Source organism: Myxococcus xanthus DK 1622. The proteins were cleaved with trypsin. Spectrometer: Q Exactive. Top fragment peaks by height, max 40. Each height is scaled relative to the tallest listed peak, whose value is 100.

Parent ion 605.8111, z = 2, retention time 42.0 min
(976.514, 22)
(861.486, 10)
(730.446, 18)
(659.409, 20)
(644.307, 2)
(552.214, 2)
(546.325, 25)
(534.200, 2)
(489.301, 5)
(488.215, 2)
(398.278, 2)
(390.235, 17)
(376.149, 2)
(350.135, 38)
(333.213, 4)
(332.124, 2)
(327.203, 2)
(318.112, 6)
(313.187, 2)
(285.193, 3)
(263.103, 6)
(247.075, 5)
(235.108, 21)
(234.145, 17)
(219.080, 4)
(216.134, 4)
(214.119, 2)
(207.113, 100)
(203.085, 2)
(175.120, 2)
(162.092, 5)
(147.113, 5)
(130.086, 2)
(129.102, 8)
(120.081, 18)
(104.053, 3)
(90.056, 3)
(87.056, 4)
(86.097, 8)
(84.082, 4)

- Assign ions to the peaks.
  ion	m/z
y1	147.113
y2	234.145
y3	333.213
y4	390.235
y5	489.301
y6	546.325
y7	659.409
y8	730.446
y9	861.486
y10	976.514
b2	235.108
b3	350.135
b5	552.214
y1-H2O	129.102
y1-NH3	130.086
y2-H2O	216.134
b3-H2O	332.124
b5-H2O	534.200
a2	207.113
int. MA	203.085
int. GVG	214.119
int. DM-CO	219.080
int. DM	247.075
int. FD	263.103
int. GVGV	313.187
int. DMA	318.112
int. LGVG	327.203
immonium K-NH3	84.082
immonium L/I	86.097
immonium M	104.053
immonium F	120.081

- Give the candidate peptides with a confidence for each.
  SFDMALGVGVSK [firm, 99%]

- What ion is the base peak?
  The peak at m/z 207.113 comes from a2, that is, the first 2 residues (SF), charge 1+, minus CO.

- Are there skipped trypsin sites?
  None were missed.

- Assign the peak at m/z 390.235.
  For m/z 390.235, the assignment is y4: the last 4 residues (GVSK), charge 1+.

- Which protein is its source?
  Lipoprotein (MXAN_3957, Q1D5D6), residues 146 to 157.